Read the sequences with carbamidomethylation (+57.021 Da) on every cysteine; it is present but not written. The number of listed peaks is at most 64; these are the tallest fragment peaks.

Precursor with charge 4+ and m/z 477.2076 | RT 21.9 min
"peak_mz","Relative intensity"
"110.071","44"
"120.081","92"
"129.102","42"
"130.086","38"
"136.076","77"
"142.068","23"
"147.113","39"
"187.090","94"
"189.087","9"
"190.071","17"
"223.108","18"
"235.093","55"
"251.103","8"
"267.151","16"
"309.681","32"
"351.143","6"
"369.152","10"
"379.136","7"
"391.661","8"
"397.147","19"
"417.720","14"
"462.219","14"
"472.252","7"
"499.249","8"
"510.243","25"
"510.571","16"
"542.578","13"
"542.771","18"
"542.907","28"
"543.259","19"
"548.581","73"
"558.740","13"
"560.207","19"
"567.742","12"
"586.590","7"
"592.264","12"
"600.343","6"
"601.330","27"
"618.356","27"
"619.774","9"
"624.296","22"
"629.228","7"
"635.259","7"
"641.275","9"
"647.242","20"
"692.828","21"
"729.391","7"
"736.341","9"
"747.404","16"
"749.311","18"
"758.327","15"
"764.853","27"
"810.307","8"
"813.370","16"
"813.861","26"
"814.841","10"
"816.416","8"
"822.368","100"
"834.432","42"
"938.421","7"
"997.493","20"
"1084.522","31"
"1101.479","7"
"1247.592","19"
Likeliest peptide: MMN[+0.9840]GSHYSYSESRVEK
How sure: high, 98%
Modifications: deamidation on N3; Formula: C79H120N22O29S2; Calculated monoisotopic mass: 1904.8033 Da; Error: -1.0 ppm; Intensity explained: 65%; Bonds covered: 12 of 15; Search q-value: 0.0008; Taxon: Mus musculus; Observed mass: 1904.801 Da; Residues the ladder does not order: S12-E15
Assignments: 110.071: imm. H, 129.102: y1-H2O, 130.086: y1-NH3, 136.076: imm. Y, 147.113: y1, 223.108: int. YS-CO, 235.093: a2, 251.103: int. YS, 309.681: y5^2, 397.147: int. N[+0.9840]GSH, 417.720: y7^2, 462.219: y11^3, 472.252: int. ESRV, 499.249: y8^2, 510.243: y13^3, 542.771: y9^2, 548.581: y14^3, 592.264: y15^3, 600.343: y5-H2O, 601.330: y5-NH3, 618.356: y5, 624.296: y10^2, 692.828: y11^2, 729.391: y6-H2O, 736.341: y12^2, 747.404: y6, 764.853: y13^2, 813.370: y14-H2O^2, 813.861: y14-NH3^2, 816.416: y7-H2O, 822.368: y14^2, 834.432: y7, 997.493: y8, 1084.522: y9, 1247.592: y10

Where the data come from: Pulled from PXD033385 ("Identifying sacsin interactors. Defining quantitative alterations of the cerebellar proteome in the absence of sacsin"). The study's record names Homo sapiens and Mus musculus. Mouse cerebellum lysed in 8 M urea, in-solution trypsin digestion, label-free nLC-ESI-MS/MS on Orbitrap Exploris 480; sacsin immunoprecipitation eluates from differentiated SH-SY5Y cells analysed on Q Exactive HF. Sample details: strain: C57BL/6; material: cerebellum; genotype: Sacs knockout; extract: whole tissue lysate (8 M urea); method: Orbitrap Exploris 480. The protease here was trypsin. Fragmentation by HCD.